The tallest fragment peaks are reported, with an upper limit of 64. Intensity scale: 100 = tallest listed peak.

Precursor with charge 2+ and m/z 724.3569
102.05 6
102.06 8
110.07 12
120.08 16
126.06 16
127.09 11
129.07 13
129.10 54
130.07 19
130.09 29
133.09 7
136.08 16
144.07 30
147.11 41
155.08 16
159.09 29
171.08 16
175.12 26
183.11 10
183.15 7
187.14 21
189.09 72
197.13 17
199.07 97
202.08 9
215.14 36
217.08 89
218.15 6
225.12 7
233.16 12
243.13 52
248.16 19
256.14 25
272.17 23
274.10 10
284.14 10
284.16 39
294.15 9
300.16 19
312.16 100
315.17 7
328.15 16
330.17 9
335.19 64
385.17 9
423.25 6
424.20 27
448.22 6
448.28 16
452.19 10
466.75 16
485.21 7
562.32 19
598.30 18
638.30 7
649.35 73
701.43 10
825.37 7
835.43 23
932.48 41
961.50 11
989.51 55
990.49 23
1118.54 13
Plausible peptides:
1) DTLEGPWSNISTK (high)
Mass error: +0.1 ppm | Source protein: S1 motif domain-containing protein (BG04_1262, A0A0B6AJK4) | Residues: 257-269 | Protein's organism: Priestia megaterium | Neutral mass: 1446.699 Da | Stretches of unproven order: D1-T2
Ion assignments: 147.11 is y1, 248.16 is y2, 335.19 is y3, 448.28 is y4, 562.32 is y5, 649.35 is y6, 835.43 is y7, 932.48 is y8, 466.75 is y8^2+, 989.51 is y9, 1118.54 is y10, 217.08 is b2, 330.17 is b3, 129.10 is y1-H2O, 130.09 is y1-NH3, 199.07 is b2-H2O, 312.16 is b3-H2O, 189.09 is a2, 127.09 is GP-CO internal, 155.08 is GP internal, 187.14 is TL-CO internal, 197.13 is TL-H2O internal, 202.08 is SN internal, 215.14 is TL internal, 225.12 is LE-H2O internal, 243.13 is LE internal, 300.16 is LEG internal, 485.21 is PWSN internal, 102.06 is imm(E), 159.09 is imm(W)

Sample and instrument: This sample is of Priestia megaterium NBRC 15308 = ATCC 14581 origin. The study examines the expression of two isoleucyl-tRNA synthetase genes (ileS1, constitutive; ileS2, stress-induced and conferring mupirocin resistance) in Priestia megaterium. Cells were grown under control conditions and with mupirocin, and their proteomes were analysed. Experimental condition: strain: NBRC 15308 (ATCC 14581). The sample was digested using trypsin. Measured on Q Exactive.